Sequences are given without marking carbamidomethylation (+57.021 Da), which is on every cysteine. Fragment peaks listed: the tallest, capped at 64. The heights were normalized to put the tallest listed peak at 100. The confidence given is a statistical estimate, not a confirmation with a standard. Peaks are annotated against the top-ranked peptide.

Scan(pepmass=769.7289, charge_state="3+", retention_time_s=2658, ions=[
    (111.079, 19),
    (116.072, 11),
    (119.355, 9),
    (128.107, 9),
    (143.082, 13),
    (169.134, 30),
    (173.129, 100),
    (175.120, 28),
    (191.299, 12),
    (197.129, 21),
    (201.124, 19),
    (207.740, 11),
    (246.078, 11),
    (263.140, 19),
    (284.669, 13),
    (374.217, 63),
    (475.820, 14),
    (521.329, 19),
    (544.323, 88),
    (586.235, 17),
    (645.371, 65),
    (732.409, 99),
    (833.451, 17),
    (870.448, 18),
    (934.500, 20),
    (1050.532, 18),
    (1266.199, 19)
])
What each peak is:
169.134,internal PV-CO
173.129,a2
175.120,y1
197.129,internal PV
201.124,b2
374.217,y3
544.323,y5
645.371,y6
732.409,y7
833.451,y8
934.500,y9
Matches: {"SIPVSTSLLGDTSDTTSTGLAQR": "90%"}
Elemental formula: C95H163N27O39
Theoretical neutral mass: 2306.1601 Da
Precursor mass error: +2.0 ppm
Explained intensity: 70%
Bonds covered: 8 of 22
Protein: Proteasome assembly chaperone 4 (PSMG4, Q5JS54)
Position in protein: 60-82
Neutral mass: 2306.165 Da
Residues whose order the peaks leave open: S1-I2, P3-D14, G19-L20, A21-Q22

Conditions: This one is from Homo sapiens. The method of fragmentation was HCD.